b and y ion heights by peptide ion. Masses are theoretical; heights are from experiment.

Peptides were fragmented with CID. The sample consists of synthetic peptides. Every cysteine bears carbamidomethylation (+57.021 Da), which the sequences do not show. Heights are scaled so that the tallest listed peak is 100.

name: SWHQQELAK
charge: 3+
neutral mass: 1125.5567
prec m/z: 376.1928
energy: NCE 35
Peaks
(109.579) 0.1 y2++
(147.113) 7.5 y1
(166.121) 0.7 y3++
(206.092) 1.8 b3++
(218.150) 13.7 y2
(270.122) 7.2 b4++
(274.119) 19.5 b2
(294.671) 2.1 y5++
(331.234) 35.7 y3
(334.151) 14.7 b5++
(358.701) 31.9 y6++
(398.672) 15.8 b6++
(411.178) 14.6 b3
(427.230) 90.3 y7++
(455.214) 8.6 b7++
(460.277) 28.0 y4
(490.733) 8.7 b8++
(520.270) 100.0 y8++
(539.236) 7.2 b4
(588.335) 4.4 y5
(667.295) 3.0 b5
(716.394) 4.1 y6
(796.337) 2.2 b6
(853.453) 0.8 y7
(909.421) 0.5 b7
//

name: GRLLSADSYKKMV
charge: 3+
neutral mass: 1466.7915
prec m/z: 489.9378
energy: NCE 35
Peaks
(189.114) 1.3 y3++
(214.130) 3.1 b2
(220.653) 0.5 b4++
(249.127) 10.1 y2
(253.162) 1.9 y4++
(264.169) 2.2 b5++
(299.687) 2.7 b6++
(327.214) 4.3 b3
(334.694) 5.3 y5++
(357.201) 6.5 b7++
(377.222) 13.6 y3
(378.210) 100.0 y6++
(400.717) 9.2 b8++
(435.723) 20.7 y7++
(440.298) 28.3 b4
(471.242) 22.2 y8++
(505.317) 15.4 y4
(514.758) 3.8 y9++
(527.330) 13.5 b5
(546.296) 1.3 b10++
(571.300) 7.1 y10++
(598.367) 19.7 b6
(610.343) 35.6 b11++
(627.842) 13.2 y11++
(668.380) 0.7 y5
(675.864) 91.9 b12++
(713.394) 72.3 b7
(755.412) 8.1 y6
(800.426) 8.2 b8
(870.439) 4.1 y7
(941.476) 1.2 y8
(963.489) 6.7 b9
(1028.508) 0.3 y9
(1091.584) 6.3 b10
//

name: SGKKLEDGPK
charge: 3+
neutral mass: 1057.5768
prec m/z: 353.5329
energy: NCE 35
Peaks
(137.081) 0.2 b3++
(145.061) 11.4 b2
(147.113) 29.2 y1
(151.097) 0.7 y3++
(201.129) 2.7 b4++
(208.611) 1.6 y4++
(244.166) 12.3 y2
(257.671) 17.7 b5++
(273.132) 6.8 y5++
(273.156) 6.8 b3
(301.187) 100.0 y3
(322.192) 14.8 b6++
(329.674) 21.8 y6++
(379.706) 89.4 b7++
(393.721) 18.2 y7++
(401.251) 14.4 b4
(408.217) 33.4 b8++
(416.214) 43.4 y4
(456.743) 62.2 b9++
(457.769) 51.1 y8++
(486.280) 47.2 y9++
(514.335) 5.3 b5
(545.257) 15.3 y5
(643.377) 4.6 b6
(658.341) 9.5 y6
(758.404) 3.4 b7
(786.436) 4.2 y7
(815.426) 4.3 b8
//

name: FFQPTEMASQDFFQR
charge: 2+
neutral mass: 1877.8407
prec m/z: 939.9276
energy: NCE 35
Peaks
(295.144) 2.5 b2
(303.178) 2.1 y2
(423.203) 10.8 b3
(450.246) 9.5 y3
(464.220) 0.2 y7++
(520.255) 0.3 b4
(565.258) 0.9 y9++
(597.314) 15.0 y4
(621.303) 1.9 b5
(629.780) 0.8 y10++
(680.304) 2.4 y11++
(712.341) 17.0 y5
(728.830) 19.6 y12++
(750.346) 8.0 b6
(792.859) 22.4 y13++
(840.400) 12.1 y6
(866.393) 4.7 y14++
(881.386) 11.4 b7
(927.432) 28.9 y7
(952.423) 5.3 b8
(998.469) 31.1 y8
(1039.455) 4.0 b9
(1129.510) 27.5 y9
(1167.514) 5.9 b10
(1258.552) 6.8 y10
(1282.541) 7.9 b11
(1359.600) 3.7 y11
(1429.609) 5.3 b12
(1456.653) 100.0 y12
(1576.678) 2.7 b13
(1584.711) 2.1 y13
(1704.736) 6.5 b14
(1731.780) 0.7 y14
//

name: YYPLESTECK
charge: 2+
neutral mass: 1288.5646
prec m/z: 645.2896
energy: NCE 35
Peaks
(307.143) 1.7 y2
(312.637) 0.1 y5++
(327.134) 19.7 b2
(424.187) 0.9 b3
(436.186) 0.8 y3
(482.226) 100.0 y8++
(537.234) 3.6 y4
(537.271) 3.6 b4
(624.266) 6.2 y5
(666.313) 3.0 b5
(753.308) 8.1 y6
(753.345) 8.1 b6
(854.393) 0.7 b7
(866.392) 2.4 y7
(963.445) 95.3 y8
(983.436) 1.0 b8
(1126.509) 0.3 y9
(1143.466) 0.8 b9
//

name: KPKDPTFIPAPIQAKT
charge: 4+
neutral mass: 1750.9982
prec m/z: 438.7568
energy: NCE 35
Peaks
(157.097) 0.1 b4+++
(160.102) 0.1 y3++
(223.131) 0.1 b6+++
(224.132) 0.9 y4++
(226.155) 0.2 b2
(235.142) 0.1 b4++
(248.160) 0.6 y2
(272.153) 0.1 b7+++
(319.198) 3.8 y3
(329.200) 18.3 y6++
(334.192) 0.2 b6++
(342.199) 6.0 b9+++
(365.878) 2.0 b10+++
(398.229) 20.6 b11+++
(407.727) 0.5 b7++
(413.245) 0.8 y8++
(435.924) 0.1 b12+++
(447.256) 12.7 y4
(464.269) 13.9 b8++
(469.277) 0.3 b4
(469.787) 0.3 y9++
(478.610) 4.0 b13+++
(502.289) 1.1 b14+++
(509.624) 0.2 y14+++
(512.795) 1.1 b9++
(541.975) 0.3 y15+++
(543.321) 0.3 y10++
(544.987) 8.3 b15+++
(548.313) 100.0 b10++
(560.340) 3.2 y5
(566.330) 0.2 b5
(596.840) 8.2 b11++
(642.372) 0.1 y12++
(653.382) 2.8 b12++
(657.393) 5.0 y6
(667.377) 0.1 b6
(717.411) 1.5 b13++
(728.430) 0.1 y7
(752.930) 5.2 b14++
(814.446) 0.1 b7
(825.483) 0.1 y8
(927.530) 0.3 b8
(1024.583) 0.1 b9
(1095.620) 0.1 b10
//

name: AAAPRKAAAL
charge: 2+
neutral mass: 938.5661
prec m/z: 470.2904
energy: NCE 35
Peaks
(143.081) 18.1 b2
(203.139) 11.5 y2
(214.119) 20.0 b3
(237.158) 0.1 y5++
(274.176) 3.0 y3
(298.187) 51.6 b6++
(311.171) 1.4 b4
(315.208) 0.1 y6++
(333.706) 61.6 b7++
(345.213) 1.2 y4
(363.735) 70.8 y7++
(369.224) 16.8 b8++
(399.253) 100.0 y8++
(404.743) 15.9 b9++
(434.772) 29.3 y9++
(473.308) 0.2 y5
(595.367) 82.5 b6
(629.409) 2.5 y6
(666.405) 50.3 b7
(726.462) 49.2 y7
(737.442) 26.2 b8
(797.499) 18.4 y8
(808.479) 6.2 b9
(868.536) 1.4 y9
//